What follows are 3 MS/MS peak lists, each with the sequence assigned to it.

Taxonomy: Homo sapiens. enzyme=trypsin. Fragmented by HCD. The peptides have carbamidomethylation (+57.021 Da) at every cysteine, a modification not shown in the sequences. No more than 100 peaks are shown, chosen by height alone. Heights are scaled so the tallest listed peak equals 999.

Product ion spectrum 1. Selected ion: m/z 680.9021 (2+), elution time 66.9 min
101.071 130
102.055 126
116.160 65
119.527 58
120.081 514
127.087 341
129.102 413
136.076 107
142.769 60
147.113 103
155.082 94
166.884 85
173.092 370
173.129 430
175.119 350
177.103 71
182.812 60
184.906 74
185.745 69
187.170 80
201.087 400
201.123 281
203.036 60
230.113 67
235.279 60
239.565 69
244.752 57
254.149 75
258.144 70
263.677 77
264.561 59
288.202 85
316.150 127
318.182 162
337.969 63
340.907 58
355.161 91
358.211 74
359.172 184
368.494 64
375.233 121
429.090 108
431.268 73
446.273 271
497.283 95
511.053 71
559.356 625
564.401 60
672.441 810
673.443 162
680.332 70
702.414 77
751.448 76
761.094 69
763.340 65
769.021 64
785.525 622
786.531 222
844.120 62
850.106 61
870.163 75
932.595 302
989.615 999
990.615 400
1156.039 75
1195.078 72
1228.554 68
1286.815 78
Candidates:
#1 [Carbamyl]-AEKGFLLLASLR [0.95]
Precursor mass error: +1.6 ppm; Protein: Thrombospondin-1 (THBS1, P07996)
Peaks accounted for:
- y9, 989.615
- y6, 672.441
- y5, 559.356
- y7, 785.525
- F immonium, 120.081
- int(SL-CO), 173.129
- y9+i, 990.615
- y1, 175.119
- y8, 932.595
- int(SL), 201.123
- y4, 446.273
- y7+i, 786.531
- y6+i, 673.443
- int(GFL), 318.182
- E immonium, 102.055
- y3, 375.233
- b3-NH3, 355.161
- y2, 288.202
- y3-NH3, 358.211
- int(GFLL), 431.268
- int(EK), 258.144

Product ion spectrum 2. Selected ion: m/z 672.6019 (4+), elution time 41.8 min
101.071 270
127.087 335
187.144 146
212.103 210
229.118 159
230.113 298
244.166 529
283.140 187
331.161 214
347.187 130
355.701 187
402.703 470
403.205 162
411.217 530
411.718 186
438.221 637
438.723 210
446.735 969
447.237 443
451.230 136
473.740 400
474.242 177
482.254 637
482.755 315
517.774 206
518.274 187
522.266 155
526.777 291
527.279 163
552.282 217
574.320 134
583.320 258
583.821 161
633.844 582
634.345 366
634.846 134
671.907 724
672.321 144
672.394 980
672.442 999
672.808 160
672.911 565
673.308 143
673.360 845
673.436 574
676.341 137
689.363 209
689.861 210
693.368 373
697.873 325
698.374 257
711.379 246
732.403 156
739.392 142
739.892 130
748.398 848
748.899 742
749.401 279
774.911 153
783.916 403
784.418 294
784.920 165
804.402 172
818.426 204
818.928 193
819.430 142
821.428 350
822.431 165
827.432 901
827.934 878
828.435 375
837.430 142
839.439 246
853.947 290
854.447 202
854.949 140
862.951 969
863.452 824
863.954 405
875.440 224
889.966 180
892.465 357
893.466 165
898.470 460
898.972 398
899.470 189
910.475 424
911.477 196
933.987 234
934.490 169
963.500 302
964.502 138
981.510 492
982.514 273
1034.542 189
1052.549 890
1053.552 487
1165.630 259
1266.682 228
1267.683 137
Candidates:
#1 LEHAAK[Carbamyl]QAAASATQTIAAAQHAASTPK [0.98]
Precursor mass error: -0.1 ppm; Protein: Talin-1 (TLN1, Q9Y490)
Peaks accounted for:
- b8^2, 446.735
- y18^2, 862.951
- y17^2, 827.432
- y11, 1052.549
- y17^2+i, 827.934
- y15^2, 748.398
- y18^2+i, 863.452
- y15^2+i, 748.899
- b8-NH3^2, 438.221
- b9^2, 482.254
- y13^2, 633.844
- b7^2, 411.217
- y2, 244.166
- y10, 981.510
- y11+i, 1053.552
- b7-NH3^2, 402.703
- y19^2, 898.470
- b8^2+i, 447.237
- y9, 910.475
- y18^2+2i, 863.954
- y16^2, 783.916
- b9-NH3^2, 473.740
- y19^2+i, 898.972
- y17^2+2i, 828.435
- b6, 693.368
- y13^2+i, 634.345
- b8, 892.465
- b7, 821.428
- y14^2, 697.873
- b9^2+i, 482.755
- b9, 963.500
- int(TQ), 230.113
- y16^2+i, 784.418
- y11^2, 526.777
- b17^2, 853.947
- y15^2+2i, 749.401
- y10+i, 982.514
- Q immonium, 101.071
- y12, 1165.630
- y12^2, 583.320
- y14^2+i, 698.374
- y8, 839.439
- y7, 711.379
- y20^2, 933.987
- y13, 1266.682
- b8-NH3, 875.440
- b11-H2O^2, 552.282
- int(TQT), 331.161
- int(TQ-H2O), 212.103
- b8-NH3^2+i, 438.723
- y14-NH3^2+i, 689.861
- y14-NH3^2, 689.363
- b10^2, 517.774
- b16^2, 818.426
- b17^2+i, 854.447
- y9+i, 911.477
- b16^2+i, 818.928
- y19^2+2i, 899.470
- b10, 1034.542
- b10^2+i, 518.274
- b7^2+i, 411.718
- b9-NH3^2+i, 474.242
- b7-NH3, 804.402
- y20^2+i, 934.490
- b8+i, 893.466
- y16^2+2i, 784.920
- b7+i, 822.431
- y11^2+i, 527.279
- b7-NH3^2+i, 403.205
- y12^2+i, 583.821
- b5, 522.266
- y16-H2O^2, 774.911
- y15-H2O^2, 739.392
- b16^2+2i, 819.430
- b17^2+2i, 854.949
- b9+i, 964.502
- y13+i, 1267.683
- b6-NH3, 676.341
- b4, 451.230
- y6, 574.320
- y13^2+2i, 634.846
- b6^2, 347.187
- y15-H2O^2+i, 739.892

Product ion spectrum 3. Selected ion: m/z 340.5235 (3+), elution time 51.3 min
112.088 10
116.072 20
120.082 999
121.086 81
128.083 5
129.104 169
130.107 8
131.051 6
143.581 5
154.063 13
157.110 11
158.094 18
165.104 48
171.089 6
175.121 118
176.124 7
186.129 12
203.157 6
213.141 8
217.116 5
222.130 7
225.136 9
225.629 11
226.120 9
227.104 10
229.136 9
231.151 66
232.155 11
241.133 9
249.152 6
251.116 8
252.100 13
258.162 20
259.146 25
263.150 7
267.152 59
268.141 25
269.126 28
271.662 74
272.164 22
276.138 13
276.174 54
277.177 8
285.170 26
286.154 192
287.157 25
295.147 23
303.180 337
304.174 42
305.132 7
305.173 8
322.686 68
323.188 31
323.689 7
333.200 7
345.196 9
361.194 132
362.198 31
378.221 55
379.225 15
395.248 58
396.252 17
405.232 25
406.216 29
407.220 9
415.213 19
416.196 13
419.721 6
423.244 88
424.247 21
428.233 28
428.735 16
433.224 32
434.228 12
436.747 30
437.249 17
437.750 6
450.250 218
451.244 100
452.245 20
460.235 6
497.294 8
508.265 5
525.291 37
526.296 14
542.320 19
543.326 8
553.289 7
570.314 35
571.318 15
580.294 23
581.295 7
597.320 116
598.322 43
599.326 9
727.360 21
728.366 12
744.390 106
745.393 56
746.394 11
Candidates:
#1 FKFFFQR [0.99]
Precursor mass error: +9.6 ppm; Protein: Testis-specific Y-encoded-like protein 6 (TSPYL6, Q8N831)
Peaks accounted for:
- F immonium, 120.082
- y2, 303.180
- y3, 450.250
- y2-NH3, 286.154
- y1, 175.121
- y4, 597.320
- y5, 744.390
- b3, 423.244
- F immonium+i, 121.086
- int(FF-CO), 267.152
- a3, 395.248
- y5+i, 745.393
- b2, 276.174
- y4+i, 598.322
- b4, 570.314
- y3-NH3, 433.224
- y6^2, 436.747
- b3-NH3, 406.216
- y6-NH3^2, 428.233
- y2-H2O, 285.170
- y2-NH3+i, 287.157
- b3-H2O, 405.232
- b2-NH3, 259.146
- int(FF), 295.147
- y4-NH3, 580.294
- b3+i, 424.247
- y5-NH3, 727.360
- b2-H2O, 258.162
- a4, 542.320
- y1-NH3, 158.094
- a3+i, 396.252
- y6^2+i, 437.249
- y6-NH3^2+i, 428.735
- b4+i, 571.318
- int(FQ), 276.138
- y5-NH3+i, 728.366
- y3-NH3+i, 434.228
- y1-H2O, 157.110
- y3^2, 225.629
- y5+2i, 746.394
- R-NH3 immonium, 112.088
- y4+2i, 599.326
- b3-NH3+i, 407.220
- a4+i, 543.326
- b2+i, 277.177
- y4-NH3+i, 581.295
- b4-NH3, 553.289
- y1+i, 176.124
- y6^2+2i, 437.750
- y2-NH3^2, 143.581
- y3-NH3^2, 217.116